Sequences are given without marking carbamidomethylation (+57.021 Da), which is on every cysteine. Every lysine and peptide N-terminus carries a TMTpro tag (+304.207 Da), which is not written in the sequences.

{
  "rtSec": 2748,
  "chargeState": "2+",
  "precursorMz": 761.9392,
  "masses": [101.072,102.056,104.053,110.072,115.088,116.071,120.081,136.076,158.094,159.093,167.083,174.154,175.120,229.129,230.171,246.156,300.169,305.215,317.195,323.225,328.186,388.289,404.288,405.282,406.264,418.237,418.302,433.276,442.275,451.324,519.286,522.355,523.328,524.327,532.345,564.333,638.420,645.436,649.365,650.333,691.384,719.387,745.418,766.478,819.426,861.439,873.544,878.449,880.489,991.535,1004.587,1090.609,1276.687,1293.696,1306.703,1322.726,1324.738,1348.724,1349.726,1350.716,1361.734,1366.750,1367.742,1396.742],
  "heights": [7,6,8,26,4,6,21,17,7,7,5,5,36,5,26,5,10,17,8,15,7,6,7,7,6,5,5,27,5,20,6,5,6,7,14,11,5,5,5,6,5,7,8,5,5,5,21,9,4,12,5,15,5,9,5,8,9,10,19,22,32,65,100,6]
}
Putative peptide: QVLDLMTTAAR (high)
PTMs: only the fixed ones; Calculated mass: 1521.8510 Da; Mass error: +8.5 ppm; Cleavages seen: 9 of 10; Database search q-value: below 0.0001; Protein: Membrane-associated guanylate kinase, WW and PDZ domain-containing protein 3 (Magi3, Q9EQJ9); Protein positions: 791-801; Observed mass: 1521.864 Da
Annotated peaks: imm Q 101.072; imm M 104.053; y1-NH3 158.094; y1 175.120; y2-NH3 229.129; y2 246.156; y3-NH3 300.169; cleaved tag 305.215; y3 317.195; a1 405.282; y4 418.237; b1 433.276; y5 519.286; b2 532.345; b3 645.436; y6 650.333; y7-H2O 745.418; b5 873.544; y8 878.449; y9 991.535; b6 1004.587; y10 1090.609

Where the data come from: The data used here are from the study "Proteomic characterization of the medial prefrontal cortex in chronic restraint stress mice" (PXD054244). The sample material stems from Mus musculus. The sample: material: medial prefrontal cortex. The peptides come from proteins digested with trypsin. The instrument in this experiment was Orbitrap Fusion Lumos.